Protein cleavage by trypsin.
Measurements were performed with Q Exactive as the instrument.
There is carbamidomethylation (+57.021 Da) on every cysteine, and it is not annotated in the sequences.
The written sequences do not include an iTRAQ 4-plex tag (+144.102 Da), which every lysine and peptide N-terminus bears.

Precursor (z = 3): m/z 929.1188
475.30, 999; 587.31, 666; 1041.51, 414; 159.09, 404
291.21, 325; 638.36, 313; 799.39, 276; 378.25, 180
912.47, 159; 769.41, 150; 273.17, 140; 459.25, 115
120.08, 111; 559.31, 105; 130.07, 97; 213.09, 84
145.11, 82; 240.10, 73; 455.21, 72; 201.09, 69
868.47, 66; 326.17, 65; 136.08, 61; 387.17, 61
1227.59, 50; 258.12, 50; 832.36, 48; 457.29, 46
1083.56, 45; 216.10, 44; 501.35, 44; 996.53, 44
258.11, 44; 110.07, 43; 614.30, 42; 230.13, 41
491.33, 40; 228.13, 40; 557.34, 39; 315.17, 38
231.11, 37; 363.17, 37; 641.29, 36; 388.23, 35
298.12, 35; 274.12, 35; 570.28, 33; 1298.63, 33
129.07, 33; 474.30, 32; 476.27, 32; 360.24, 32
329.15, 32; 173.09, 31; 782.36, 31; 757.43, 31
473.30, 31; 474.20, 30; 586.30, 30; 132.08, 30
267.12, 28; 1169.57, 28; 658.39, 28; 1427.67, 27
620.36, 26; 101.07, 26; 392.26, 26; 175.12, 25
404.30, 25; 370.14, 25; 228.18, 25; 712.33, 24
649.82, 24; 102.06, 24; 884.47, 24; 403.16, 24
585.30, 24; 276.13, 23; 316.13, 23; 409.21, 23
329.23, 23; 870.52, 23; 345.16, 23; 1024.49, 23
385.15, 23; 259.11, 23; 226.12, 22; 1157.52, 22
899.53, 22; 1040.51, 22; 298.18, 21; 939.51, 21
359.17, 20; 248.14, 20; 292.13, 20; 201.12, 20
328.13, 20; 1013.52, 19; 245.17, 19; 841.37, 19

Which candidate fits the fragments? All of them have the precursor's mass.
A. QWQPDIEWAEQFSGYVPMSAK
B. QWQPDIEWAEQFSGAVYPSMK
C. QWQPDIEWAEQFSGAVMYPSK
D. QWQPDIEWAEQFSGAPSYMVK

C
Per candidate, the matched b and y ions number 13 for A, 15 for B, 18 for C and 14 for D.

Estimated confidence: 0.99
Ion assignments:
475.30 → y3
587.31 → b3
1041.51 → b7
159.09 → immonium W
291.21 → y1
638.36 → y4
799.39 → b5
378.25 → y2
912.47 → b6
769.41 → y5
273.17 → b1
459.25 → b2
120.08 → immonium F
559.31 → a3
213.09 → internal PD
145.11 → tag ion
240.10 → internal EQ-H2O
455.21 → internal PDIE
201.09 → internal AE
868.47 → y6
326.17 → internal PDI
136.08 → immonium Y
387.17 → internal EWA
1227.59 → b8
258.12 → internal WA
457.29 → y3-H2O
1083.56 → y9
216.10 → internal SGA
996.53 → y8
258.11 → internal EQ
230.13 → internal WA-CO
228.13 → internal GAV
315.17 → internal SGAV
231.11 → internal VM
363.17 → internal QFS
641.29 → internal PDIEW
298.12 → internal EW-H2O
274.12 → internal FSG-H2O
570.28 → b3-NH3
1298.63 → b9
129.07 → internal GA
360.24 → y2-H2O
329.15 → internal AEQ
173.09 → internal AE-CO
782.36 → b5-NH3
1427.67 → b10
101.07 → immonium Q
712.33 → internal PDIEWA
102.06 → immonium E
884.47 → a6
276.13 → internal QF
316.13 → internal EW
345.16 → internal QFS-H2O
1024.49 → b7-NH3
226.12 → internal QP
939.51 → y7
359.17 → internal GAVM
248.14 → internal QF-CO
292.13 → internal FSG
1013.52 → a7
245.17 → a1